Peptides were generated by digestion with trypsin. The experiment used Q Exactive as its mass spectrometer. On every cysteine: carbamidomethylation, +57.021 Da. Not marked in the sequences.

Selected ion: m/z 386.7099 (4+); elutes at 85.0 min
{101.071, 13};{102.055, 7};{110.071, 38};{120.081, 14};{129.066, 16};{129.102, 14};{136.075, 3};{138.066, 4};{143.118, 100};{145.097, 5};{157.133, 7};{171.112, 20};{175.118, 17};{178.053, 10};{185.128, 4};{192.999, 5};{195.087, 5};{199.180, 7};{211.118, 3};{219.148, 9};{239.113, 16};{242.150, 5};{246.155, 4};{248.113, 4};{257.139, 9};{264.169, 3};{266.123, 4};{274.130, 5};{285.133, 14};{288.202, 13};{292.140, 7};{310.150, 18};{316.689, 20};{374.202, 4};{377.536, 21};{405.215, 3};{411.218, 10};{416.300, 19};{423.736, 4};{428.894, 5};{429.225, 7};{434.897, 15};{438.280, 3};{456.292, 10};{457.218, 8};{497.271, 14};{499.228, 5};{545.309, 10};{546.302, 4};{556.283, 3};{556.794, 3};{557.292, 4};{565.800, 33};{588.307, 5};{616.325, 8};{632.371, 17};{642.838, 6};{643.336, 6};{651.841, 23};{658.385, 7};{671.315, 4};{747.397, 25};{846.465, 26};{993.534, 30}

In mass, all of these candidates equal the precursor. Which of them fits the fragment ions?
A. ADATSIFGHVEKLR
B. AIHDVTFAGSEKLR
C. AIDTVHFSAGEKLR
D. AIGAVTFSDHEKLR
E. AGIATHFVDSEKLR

Pick E, AGIATHFVDSEKLR.

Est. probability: 0.99
Annotated peaks:
a2	101.071
immonium E	102.055
immonium H	110.071
immonium F	120.081
b2	129.066
int. GI-CO	143.118
int. IA-CO	157.133
int. GI	171.112
y1	175.118
int. IA	185.128
int. TH-CO	211.118
int. TH	239.113
b3	242.150
int. HF-CO	257.139
y4-H2O^2+	264.169
int. HF	285.133
y2	288.202
int. ATH-H2O	292.140
int. ATH	310.150
y5^2+	316.689
y6^2+	374.202
y9^3+	377.536
y10^3+	411.218
y3	416.300
y7^2+	423.736
y11^3+	434.897
int. ATHF	457.218
y8^2+	497.271
int. HFVD	499.228
y9-H2O^2+	556.794
y9-NH3^2+	557.292
y9^2+	565.800
y10^2+	616.325
y5	632.371
y11-H2O^2+	642.838
y11-H2O^2+ M+1	643.336
y11^2+	651.841
y6	747.397
y7	846.465
y8	993.534